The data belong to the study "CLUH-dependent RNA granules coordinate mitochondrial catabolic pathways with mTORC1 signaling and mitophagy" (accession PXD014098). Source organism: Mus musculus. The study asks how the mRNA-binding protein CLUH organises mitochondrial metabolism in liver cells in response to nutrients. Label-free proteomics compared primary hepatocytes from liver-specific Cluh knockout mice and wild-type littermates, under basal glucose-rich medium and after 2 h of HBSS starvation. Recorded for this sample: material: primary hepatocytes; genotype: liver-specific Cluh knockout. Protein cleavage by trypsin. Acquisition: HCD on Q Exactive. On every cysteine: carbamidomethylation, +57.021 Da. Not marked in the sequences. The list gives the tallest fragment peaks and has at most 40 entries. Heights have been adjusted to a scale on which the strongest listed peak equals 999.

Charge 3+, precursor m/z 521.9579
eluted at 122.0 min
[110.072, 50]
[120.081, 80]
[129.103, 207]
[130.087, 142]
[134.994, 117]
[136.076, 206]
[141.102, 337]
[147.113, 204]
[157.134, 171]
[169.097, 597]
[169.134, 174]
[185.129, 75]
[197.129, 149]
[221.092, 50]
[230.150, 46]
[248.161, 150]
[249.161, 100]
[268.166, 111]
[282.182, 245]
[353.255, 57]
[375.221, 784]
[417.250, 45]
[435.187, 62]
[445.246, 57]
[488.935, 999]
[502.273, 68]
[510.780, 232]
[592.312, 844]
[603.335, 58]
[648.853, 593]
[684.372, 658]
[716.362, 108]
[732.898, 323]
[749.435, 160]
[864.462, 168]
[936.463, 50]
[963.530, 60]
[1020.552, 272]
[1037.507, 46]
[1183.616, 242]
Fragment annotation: 147.113 is y1 +K, 248.161 is y2 +T, 749.435 is y6, 375.221 is y6(2+), 864.462 is y7 +D, 963.530 is y8 +V, 1020.552 is y9 +G, 510.780 is y9(2+), 1183.616 is y10 +Y, 592.312 is y10(2+), 648.853 is y11(2+) +I, 684.372 is y12(2+) +A, 732.898 is y13(2+) +P, 488.935 is y13(3+), 197.129 is b2 +VP, 268.166 is b3 +A, 129.103 is y1-H2O, 130.087 is y1-NH3, 230.150 is y2-H2O, 169.134 is a2, 141.102 is internal PA-CO, 157.134 is internal AI-CO, 169.097 is internal PA, 185.129 is internal AI, 221.092 is internal YG, 282.182 is internal PAI, 435.187 is internal YGVD, 445.246 is internal PAIY, 136.076 is imm(Y)
Interpretation: VPAIYGVDTRMLTK
Chance of being right: 0.99
Molecular formula: C70H118N18O20S | Calculated mass: 1562.8490 Da | Precursor mass error: +1.8 ppm | Share of listed intensity explained: 91% | From protein: Carbamoyl-phosphate synthase [ammonia], mitochondrial (Cps1, Q8C196) | Residues: 158-171 | Residues the ladder does not order: T9-L12